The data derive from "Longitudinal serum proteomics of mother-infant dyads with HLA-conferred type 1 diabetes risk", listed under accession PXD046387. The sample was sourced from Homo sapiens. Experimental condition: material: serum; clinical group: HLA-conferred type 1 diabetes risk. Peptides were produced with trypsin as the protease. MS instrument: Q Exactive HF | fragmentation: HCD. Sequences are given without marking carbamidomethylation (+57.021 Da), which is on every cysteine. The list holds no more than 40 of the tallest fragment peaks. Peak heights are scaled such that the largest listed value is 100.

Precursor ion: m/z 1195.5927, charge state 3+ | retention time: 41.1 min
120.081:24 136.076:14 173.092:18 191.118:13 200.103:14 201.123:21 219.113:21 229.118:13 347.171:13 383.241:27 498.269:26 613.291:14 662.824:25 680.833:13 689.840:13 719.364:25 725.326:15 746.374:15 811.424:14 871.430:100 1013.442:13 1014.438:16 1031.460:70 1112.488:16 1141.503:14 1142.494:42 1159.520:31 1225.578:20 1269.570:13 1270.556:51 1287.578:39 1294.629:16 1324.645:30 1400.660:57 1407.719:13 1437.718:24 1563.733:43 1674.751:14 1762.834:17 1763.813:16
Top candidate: DLGEENFK(+162.05)ALVLIAFAQYLQQCPFEDHVK
Match probability: 40%
Alternative assignments: none
Marked peaks: immonium F (120.081), immonium Y (136.076), internal-AF-CO (191.118), internal-AQ (200.103), a2 (201.123), internal-AF (219.113), b2 (229.118), internal-FAQ (347.171), y3 (383.241), y4 (498.269), b11-H2O²⁺ (680.833), b11²⁺ (689.840), internal-PFEDHV (725.326), y7 (871.430), y8-H2O (1013.442), y8-NH3 (1014.438), y8 (1031.460), y9-H2O (1141.503), y9-NH3 (1142.494), y9 (1159.520), y10-H2O (1269.570), y10-NH3 (1270.556), y10 (1287.578), y11 (1400.660), y12 (1563.733), y13-NH3 (1674.751), y14 (1762.834)